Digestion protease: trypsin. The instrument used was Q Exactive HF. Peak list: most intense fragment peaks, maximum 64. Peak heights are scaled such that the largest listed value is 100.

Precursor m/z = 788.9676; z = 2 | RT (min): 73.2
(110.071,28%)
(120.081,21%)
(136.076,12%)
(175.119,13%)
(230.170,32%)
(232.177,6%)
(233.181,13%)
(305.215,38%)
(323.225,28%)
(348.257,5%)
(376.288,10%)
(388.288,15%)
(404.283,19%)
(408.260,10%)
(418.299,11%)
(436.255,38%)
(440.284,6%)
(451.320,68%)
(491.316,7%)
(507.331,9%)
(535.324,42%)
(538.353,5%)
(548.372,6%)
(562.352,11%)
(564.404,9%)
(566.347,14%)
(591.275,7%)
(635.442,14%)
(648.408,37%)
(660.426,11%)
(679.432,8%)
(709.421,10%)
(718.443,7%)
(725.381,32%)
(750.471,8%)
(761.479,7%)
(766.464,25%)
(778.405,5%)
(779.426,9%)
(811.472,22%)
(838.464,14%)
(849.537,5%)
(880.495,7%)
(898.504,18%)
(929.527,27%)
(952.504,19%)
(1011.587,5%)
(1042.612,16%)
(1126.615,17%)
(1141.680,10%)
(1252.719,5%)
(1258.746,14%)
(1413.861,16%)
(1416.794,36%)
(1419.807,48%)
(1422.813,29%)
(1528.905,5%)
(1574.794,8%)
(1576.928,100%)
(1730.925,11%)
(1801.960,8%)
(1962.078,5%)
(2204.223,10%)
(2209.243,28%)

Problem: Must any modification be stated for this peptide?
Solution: Yes. What should be reported: a TMTpro tag on the N-terminus and a TMTpro tag on K8.

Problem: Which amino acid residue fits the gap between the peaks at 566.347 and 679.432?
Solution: Measured gap 113.085 versus residue mass 113.084: a match to leucine or isoleucine (L/I).

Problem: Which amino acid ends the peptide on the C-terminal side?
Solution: K, lysine.

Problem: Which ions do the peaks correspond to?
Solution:
- 451.320: y1 +K(+304.21)
- 566.347: y2 +D
- 679.432: y3 +I
- 766.464: y4 +S
- 929.527: y5 +Y
- 1042.612: y6 +I
- 1141.680: y7 +V
- 436.255: b1 +(+304.21)-M
- 535.324: b2 +V
- 648.408: b3 +I
- 811.472: b4 +Y
- 898.504: b5 +S
- 1011.587: b6 +I
- 1126.615: b7 +D
- 880.495: b5-H2O
- 408.260: a1
- 507.331: a2
- 1576.928: p
- 136.076: imm. Y
- 305.215: whole tag

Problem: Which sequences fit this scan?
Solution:
1) (+304.21)-MVIYSIDK(+304.21)	99%

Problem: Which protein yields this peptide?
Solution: PAT complex subunit CCDC47 (Ccdc47, Q5U2X6), residues 385 to 392.

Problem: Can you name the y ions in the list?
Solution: y1, y2, y3, y4, y5, y6 and y7.

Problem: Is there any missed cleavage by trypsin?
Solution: Missed sites: 0.